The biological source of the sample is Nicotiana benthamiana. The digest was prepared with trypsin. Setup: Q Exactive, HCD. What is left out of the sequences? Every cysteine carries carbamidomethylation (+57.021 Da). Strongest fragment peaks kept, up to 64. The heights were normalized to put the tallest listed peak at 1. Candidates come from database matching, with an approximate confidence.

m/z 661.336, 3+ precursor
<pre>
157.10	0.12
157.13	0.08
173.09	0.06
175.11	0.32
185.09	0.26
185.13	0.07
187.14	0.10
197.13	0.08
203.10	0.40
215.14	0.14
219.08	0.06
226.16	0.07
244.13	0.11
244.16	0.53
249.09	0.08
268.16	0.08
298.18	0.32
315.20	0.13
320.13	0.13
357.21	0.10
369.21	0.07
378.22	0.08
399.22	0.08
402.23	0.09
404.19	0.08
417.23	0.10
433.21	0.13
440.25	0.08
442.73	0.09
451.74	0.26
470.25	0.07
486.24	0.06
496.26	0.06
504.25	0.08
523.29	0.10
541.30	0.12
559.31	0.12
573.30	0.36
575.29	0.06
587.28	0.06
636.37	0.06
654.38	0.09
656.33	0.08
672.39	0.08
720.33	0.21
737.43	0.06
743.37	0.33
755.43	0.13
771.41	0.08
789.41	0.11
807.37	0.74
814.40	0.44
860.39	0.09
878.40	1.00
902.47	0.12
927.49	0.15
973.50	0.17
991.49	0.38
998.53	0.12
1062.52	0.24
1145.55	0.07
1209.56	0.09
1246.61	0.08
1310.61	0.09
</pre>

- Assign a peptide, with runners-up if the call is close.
    TTLTAALTM[Oxidation]ALASM[Oxidation]GNSAPK: secure

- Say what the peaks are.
  157.13 = int AL-28; 173.09 = int TA; 175.11 = a2; 185.09 = b2-18; 185.13 = int AL; 187.14 = int TL-28; 197.13 = int TL-18; 203.10 = b2; 215.14 = int TL; 219.08 = int M[Oxidation]A; 226.16 = y2-18; 244.13 = int TAA; 244.16 = y2; 249.09 = int TM[Oxidation]; 298.18 = b3-18; 315.20 = y3; 320.13 = int TM[Oxidation]A; 357.21 = int LTAA; 399.22 = b4-18; 402.23 = y4; 404.19 = y8^2; 417.23 = b4; 433.21 = int ALTM[Oxidation]; 541.30 = b6-18; 559.31 = b6; 573.30 = y6; 654.38 = b7-18; 656.33 = y7-64; 672.39 = b7; 720.33 = y7; 743.37 = y8-64; 755.43 = b8-18; 807.37 = y8; 814.40 = y9-64; 860.39 = y9-18; 878.40 = y9; 902.47 = b9-18; 927.49 = y10-64; 973.50 = b10-18; 991.49 = y10; 998.53 = y11-64; 1062.52 = y11; 1145.55 = y12-64; 1209.56 = y12; 1246.61 = y13-64; 1310.61 = y13

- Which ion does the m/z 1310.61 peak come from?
  The peak at m/z 1310.61 is assigned to y13, which represents the last 13 residues (TMALASMGNSAPK), charge 1+.